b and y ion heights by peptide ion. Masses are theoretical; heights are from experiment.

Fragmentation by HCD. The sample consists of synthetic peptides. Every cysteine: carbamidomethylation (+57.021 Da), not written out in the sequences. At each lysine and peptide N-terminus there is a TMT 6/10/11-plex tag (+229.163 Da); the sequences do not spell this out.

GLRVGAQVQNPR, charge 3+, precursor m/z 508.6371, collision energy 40
<peaks>
m/z = 175.119 RelativeIntensity = 517 annotation = y1
m/z = 272.172 RelativeIntensity = 717 annotation = y2
m/z = 278.692 RelativeIntensity = 400 annotation = b3²⁺
m/z = 287.192 RelativeIntensity = 176 annotation = b1
m/z = 356.737 RelativeIntensity = 59 annotation = b5²⁺
m/z = 386.215 RelativeIntensity = 270 annotation = y3
m/z = 392.256 RelativeIntensity = 153 annotation = b6²⁺
m/z = 400.276 RelativeIntensity = 341 annotation = b2
m/z = 456.285 RelativeIntensity = 999 annotation = b7²⁺
m/z = 505.819 RelativeIntensity = 458 annotation = b8²⁺
m/z = 514.273 RelativeIntensity = 505 annotation = y4
m/z = 562.818 RelativeIntensity = 35 annotation = y10²⁺
m/z = 569.848 RelativeIntensity = 764 annotation = b9²⁺
m/z = 613.342 RelativeIntensity = 599 annotation = y5
m/z = 619.360 RelativeIntensity = 59 annotation = y11²⁺
m/z = 626.870 RelativeIntensity = 564 annotation = b10²⁺
m/z = 675.396 RelativeIntensity = 188 annotation = b11²⁺
m/z = 741.400 RelativeIntensity = 329 annotation = y6
m/z = 783.504 RelativeIntensity = 59 annotation = b6
m/z = 812.437 RelativeIntensity = 176 annotation = y7
m/z = 869.459 RelativeIntensity = 517 annotation = y8
m/z = 911.562 RelativeIntensity = 129 annotation = b7
m/z = 968.527 RelativeIntensity = 294 annotation = y9
m/z = 1010.631 RelativeIntensity = 82 annotation = b8
m/z = 1138.689 RelativeIntensity = 35 annotation = b9
m/z = 1252.732 RelativeIntensity = 12 annotation = b10
</peaks>

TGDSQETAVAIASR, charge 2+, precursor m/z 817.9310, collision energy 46
<peaks>
m/z = 175.119 RelativeIntensity = 819 annotation = y1
m/z = 262.151 RelativeIntensity = 160 annotation = y2
m/z = 331.218 RelativeIntensity = 240 annotation = b1
m/z = 333.188 RelativeIntensity = 190 annotation = y3
m/z = 344.211 RelativeIntensity = 50 annotation = y7²⁺
m/z = 388.239 RelativeIntensity = 130 annotation = b2
m/z = 446.272 RelativeIntensity = 100 annotation = y4
m/z = 503.266 RelativeIntensity = 999 annotation = b3
m/z = 517.309 RelativeIntensity = 220 annotation = y5
m/z = 590.298 RelativeIntensity = 370 annotation = b4
m/z = 616.378 RelativeIntensity = 80 annotation = y6
m/z = 687.415 RelativeIntensity = 150 annotation = y7
m/z = 718.357 RelativeIntensity = 529 annotation = b5
m/z = 788.462 RelativeIntensity = 230 annotation = y8
m/z = 847.399 RelativeIntensity = 370 annotation = b6
m/z = 917.505 RelativeIntensity = 50 annotation = y9
m/z = 948.447 RelativeIntensity = 280 annotation = b7
m/z = 1019.484 RelativeIntensity = 320 annotation = b8
m/z = 1118.553 RelativeIntensity = 120 annotation = b9
m/z = 1132.596 RelativeIntensity = 250 annotation = y11
m/z = 1189.590 RelativeIntensity = 50 annotation = b10
</peaks>

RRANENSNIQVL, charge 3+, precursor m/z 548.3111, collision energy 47
<peaks>
m/z = 132.102 RelativeIntensity = 120 annotation = y1
m/z = 231.170 RelativeIntensity = 70 annotation = y2
m/z = 271.690 RelativeIntensity = 10 annotation = b2²⁺
m/z = 307.208 RelativeIntensity = 20 annotation = b3²⁺
m/z = 364.230 RelativeIntensity = 20 annotation = b4²⁺
m/z = 386.271 RelativeIntensity = 30 annotation = b1
m/z = 428.751 RelativeIntensity = 130 annotation = b5²⁺
m/z = 485.773 RelativeIntensity = 130 annotation = b6²⁺
m/z = 529.289 RelativeIntensity = 140 annotation = b7²⁺
m/z = 586.310 RelativeIntensity = 999 annotation = b8²⁺
m/z = 642.852 RelativeIntensity = 100 annotation = b9²⁺
m/z = 706.881 RelativeIntensity = 40 annotation = b10²⁺
m/z = 1171.613 RelativeIntensity = 20 annotation = b8
</peaks>

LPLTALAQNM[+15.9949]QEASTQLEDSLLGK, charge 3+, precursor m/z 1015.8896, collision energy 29
<peaks>
m/z = 343.254 RelativeIntensity = 390 annotation = b1
m/z = 376.276 RelativeIntensity = 320 annotation = y1
m/z = 433.297 RelativeIntensity = 999 annotation = y2
m/z = 546.381 RelativeIntensity = 519 annotation = y3
m/z = 553.391 RelativeIntensity = 150 annotation = b3
m/z = 616.358 RelativeIntensity = 20 annotation = y9²⁺
m/z = 654.439 RelativeIntensity = 130 annotation = b4
m/z = 659.465 RelativeIntensity = 140 annotation = y4
m/z = 725.476 RelativeIntensity = 330 annotation = b5
m/z = 746.497 RelativeIntensity = 240 annotation = y5
m/z = 838.560 RelativeIntensity = 490 annotation = b6
m/z = 861.524 RelativeIntensity = 290 annotation = y6
m/z = 909.597 RelativeIntensity = 420 annotation = b7
m/z = 990.567 RelativeIntensity = 400 annotation = y7
m/z = 1037.656 RelativeIntensity = 390 annotation = b8
m/z = 1103.651 RelativeIntensity = 340 annotation = y8
m/z = 1151.699 RelativeIntensity = 180 annotation = b9
m/z = 1231.710 RelativeIntensity = 130 annotation = y9
m/z = 1298.734 RelativeIntensity = 120 annotation = b10
m/z = 1332.757 RelativeIntensity = 150 annotation = y10
m/z = 1419.789 RelativeIntensity = 190 annotation = y11
m/z = 1426.793 RelativeIntensity = 60 annotation = b11
m/z = 1490.826 RelativeIntensity = 110 annotation = y12
m/z = 1555.835 RelativeIntensity = 70 annotation = b12
m/z = 1619.869 RelativeIntensity = 50 annotation = y13
m/z = 1626.872 RelativeIntensity = 70 annotation = b13
m/z = 1713.904 RelativeIntensity = 40 annotation = b14
</peaks>

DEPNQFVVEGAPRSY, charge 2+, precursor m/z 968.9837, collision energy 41
<peaks>
m/z = 182.081 RelativeIntensity = 20 annotation = y1
m/z = 269.113 RelativeIntensity = 30 annotation = y2
m/z = 345.197 RelativeIntensity = 999 annotation = b1
m/z = 474.240 RelativeIntensity = 639 annotation = b2
m/z = 522.267 RelativeIntensity = 210 annotation = y4
m/z = 571.292 RelativeIntensity = 70 annotation = b3
m/z = 593.304 RelativeIntensity = 50 annotation = y5
m/z = 650.326 RelativeIntensity = 440 annotation = y6
m/z = 685.335 RelativeIntensity = 160 annotation = b4
m/z = 779.368 RelativeIntensity = 80 annotation = y7
m/z = 813.394 RelativeIntensity = 280 annotation = b5
m/z = 878.437 RelativeIntensity = 90 annotation = y8
m/z = 960.462 RelativeIntensity = 210 annotation = b6
m/z = 977.505 RelativeIntensity = 70 annotation = y9
m/z = 1059.531 RelativeIntensity = 100 annotation = b7
m/z = 1124.573 RelativeIntensity = 50 annotation = y10
m/z = 1158.599 RelativeIntensity = 30 annotation = b8
m/z = 1252.632 RelativeIntensity = 30 annotation = y11
m/z = 1287.642 RelativeIntensity = 20 annotation = b9
m/z = 1344.663 RelativeIntensity = 10 annotation = b10
m/z = 1366.675 RelativeIntensity = 20 annotation = y12
m/z = 1463.728 RelativeIntensity = 100 annotation = y13
m/z = 1592.770 RelativeIntensity = 20 annotation = y14
</peaks>

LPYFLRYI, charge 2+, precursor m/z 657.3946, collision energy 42
<peaks>
m/z = 132.102 RelativeIntensity = 40 annotation = y1
m/z = 295.165 RelativeIntensity = 130 annotation = y2
m/z = 343.254 RelativeIntensity = 999 annotation = b1
m/z = 440.307 RelativeIntensity = 90 annotation = b2
m/z = 451.266 RelativeIntensity = 110 annotation = y3
m/z = 510.316 RelativeIntensity = 120 annotation = b6²⁺
m/z = 564.350 RelativeIntensity = 60 annotation = y4
m/z = 603.370 RelativeIntensity = 480 annotation = b3
m/z = 711.419 RelativeIntensity = 90 annotation = y5
m/z = 750.439 RelativeIntensity = 390 annotation = b4
m/z = 863.523 RelativeIntensity = 130 annotation = b5
m/z = 874.482 RelativeIntensity = 80 annotation = y6
m/z = 971.535 RelativeIntensity = 879 annotation = y7
</peaks>

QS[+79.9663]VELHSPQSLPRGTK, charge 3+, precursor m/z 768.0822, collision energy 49
<peaks>
m/z = 358.229 RelativeIntensity = 899 annotation = b1
m/z = 376.276 RelativeIntensity = 999 annotation = y1
m/z = 394.253 RelativeIntensity = 120 annotation = y5²⁺
m/z = 477.323 RelativeIntensity = 260 annotation = y2
m/z = 534.345 RelativeIntensity = 430 annotation = y3
m/z = 606.867 RelativeIntensity = 170 annotation = y9²⁺
m/z = 787.499 RelativeIntensity = 180 annotation = y5
m/z = 1212.726 RelativeIntensity = 280 annotation = y9
</peaks>

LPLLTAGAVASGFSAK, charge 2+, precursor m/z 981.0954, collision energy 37
<peaks>
m/z = 343.254 RelativeIntensity = 999 annotation = b1
m/z = 376.276 RelativeIntensity = 280 annotation = y1
m/z = 440.307 RelativeIntensity = 90 annotation = b2
m/z = 447.313 RelativeIntensity = 170 annotation = y2
m/z = 534.345 RelativeIntensity = 190 annotation = y3
m/z = 553.391 RelativeIntensity = 260 annotation = b3
m/z = 666.475 RelativeIntensity = 260 annotation = b4
m/z = 681.413 RelativeIntensity = 80 annotation = y4
m/z = 738.435 RelativeIntensity = 190 annotation = y5
m/z = 767.523 RelativeIntensity = 170 annotation = b5
m/z = 809.972 RelativeIntensity = 40 annotation = y15²⁺
m/z = 825.467 RelativeIntensity = 290 annotation = y6
m/z = 838.560 RelativeIntensity = 90 annotation = b6
m/z = 895.581 RelativeIntensity = 90 annotation = b7
m/z = 896.504 RelativeIntensity = 410 annotation = y7
m/z = 966.619 RelativeIntensity = 150 annotation = b8
m/z = 995.572 RelativeIntensity = 190 annotation = y8
m/z = 1065.687 RelativeIntensity = 100 annotation = b9
m/z = 1066.609 RelativeIntensity = 100 annotation = y9
m/z = 1123.631 RelativeIntensity = 300 annotation = y10
m/z = 1136.724 RelativeIntensity = 60 annotation = b10
m/z = 1194.668 RelativeIntensity = 210 annotation = y11
m/z = 1223.756 RelativeIntensity = 30 annotation = b11
m/z = 1280.778 RelativeIntensity = 10 annotation = b12
m/z = 1295.716 RelativeIntensity = 260 annotation = y12
m/z = 1408.800 RelativeIntensity = 100 annotation = y13
m/z = 1427.846 RelativeIntensity = 20 annotation = b13
m/z = 1514.878 RelativeIntensity = 10 annotation = b14
m/z = 1521.884 RelativeIntensity = 20 annotation = y14
m/z = 1585.915 RelativeIntensity = 10 annotation = b15
m/z = 1618.937 RelativeIntensity = 330 annotation = y15
</peaks>

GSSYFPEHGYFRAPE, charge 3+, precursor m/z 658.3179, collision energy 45
<peaks>
m/z = 148.060 RelativeIntensity = 20 annotation = y1
m/z = 245.113 RelativeIntensity = 360 annotation = y2
m/z = 287.192 RelativeIntensity = 100 annotation = b1
m/z = 316.150 RelativeIntensity = 60 annotation = y3
m/z = 374.224 RelativeIntensity = 240 annotation = b2
m/z = 461.256 RelativeIntensity = 999 annotation = b3
m/z = 472.251 RelativeIntensity = 60 annotation = y4
m/z = 488.735 RelativeIntensity = 50 annotation = y8²⁺
m/z = 567.775 RelativeIntensity = 10 annotation = b8²⁺
m/z = 619.320 RelativeIntensity = 80 annotation = y5
m/z = 624.319 RelativeIntensity = 839 annotation = b4
m/z = 771.387 RelativeIntensity = 280 annotation = b5
m/z = 782.383 RelativeIntensity = 70 annotation = y6
m/z = 839.405 RelativeIntensity = 330 annotation = y7
m/z = 868.440 RelativeIntensity = 10 annotation = b6
m/z = 913.447 RelativeIntensity = 10 annotation = b14²⁺
m/z = 976.464 RelativeIntensity = 100 annotation = y8
m/z = 997.483 RelativeIntensity = 40 annotation = b7
m/z = 1105.506 RelativeIntensity = 30 annotation = y9
m/z = 1202.559 RelativeIntensity = 40 annotation = y10
</peaks>

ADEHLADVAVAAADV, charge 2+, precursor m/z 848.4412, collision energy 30
<peaks>
m/z = 233.113 RelativeIntensity = 30 annotation = y2
m/z = 304.150 RelativeIntensity = 10 annotation = y3
m/z = 416.234 RelativeIntensity = 30 annotation = b2
m/z = 446.225 RelativeIntensity = 10 annotation = y5
m/z = 491.246 RelativeIntensity = 509 annotation = b7²⁺
m/z = 540.780 RelativeIntensity = 470 annotation = b8²⁺
m/z = 545.277 RelativeIntensity = 20 annotation = b3
m/z = 576.298 RelativeIntensity = 999 annotation = b9²⁺
m/z = 625.833 RelativeIntensity = 360 annotation = b10²⁺
m/z = 661.351 RelativeIntensity = 290 annotation = b11²⁺
m/z = 682.336 RelativeIntensity = 40 annotation = b4
m/z = 696.870 RelativeIntensity = 70 annotation = b12²⁺
m/z = 732.388 RelativeIntensity = 10 annotation = b13²⁺
m/z = 789.902 RelativeIntensity = 40 annotation = b14²⁺
m/z = 795.420 RelativeIntensity = 30 annotation = b5
m/z = 866.457 RelativeIntensity = 20 annotation = b6
m/z = 981.484 RelativeIntensity = 50 annotation = b7
m/z = 1080.552 RelativeIntensity = 40 annotation = b8
m/z = 1151.605 RelativeIntensity = 40 annotation = y12
m/z = 1250.658 RelativeIntensity = 30 annotation = b10
</peaks>

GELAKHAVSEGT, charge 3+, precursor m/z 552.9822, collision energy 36
<peaks>
m/z = 120.066 RelativeIntensity = 30 annotation = y1
m/z = 177.087 RelativeIntensity = 20 annotation = y2
m/z = 393.162 RelativeIntensity = 10 annotation = y4
m/z = 416.234 RelativeIntensity = 40 annotation = b2
m/z = 479.310 RelativeIntensity = 999 annotation = b5²⁺
m/z = 529.318 RelativeIntensity = 50 annotation = b3
m/z = 547.840 RelativeIntensity = 420 annotation = b6²⁺
m/z = 583.358 RelativeIntensity = 300 annotation = b7²⁺
m/z = 600.355 RelativeIntensity = 30 annotation = b4
m/z = 632.893 RelativeIntensity = 120 annotation = b8²⁺
m/z = 676.409 RelativeIntensity = 40 annotation = b9²⁺
m/z = 740.930 RelativeIntensity = 30 annotation = b10²⁺
m/z = 769.441 RelativeIntensity = 20 annotation = b11²⁺
</peaks>

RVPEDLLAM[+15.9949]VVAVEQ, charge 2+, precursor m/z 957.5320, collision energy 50
<peaks>
m/z = 147.076 RelativeIntensity = 226 annotation = y1
m/z = 386.271 RelativeIntensity = 516 annotation = b1
m/z = 485.340 RelativeIntensity = 129 annotation = b2
m/z = 526.819 RelativeIntensity = 967 annotation = b7²⁺
m/z = 562.337 RelativeIntensity = 676 annotation = b8²⁺
m/z = 635.855 RelativeIntensity = 97 annotation = b9²⁺
m/z = 711.435 RelativeIntensity = 129 annotation = b4
m/z = 826.462 RelativeIntensity = 999 annotation = b5
m/z = 939.546 RelativeIntensity = 322 annotation = b6
m/z = 1052.630 RelativeIntensity = 129 annotation = b7
m/z = 1123.667 RelativeIntensity = 161 annotation = b8
</peaks>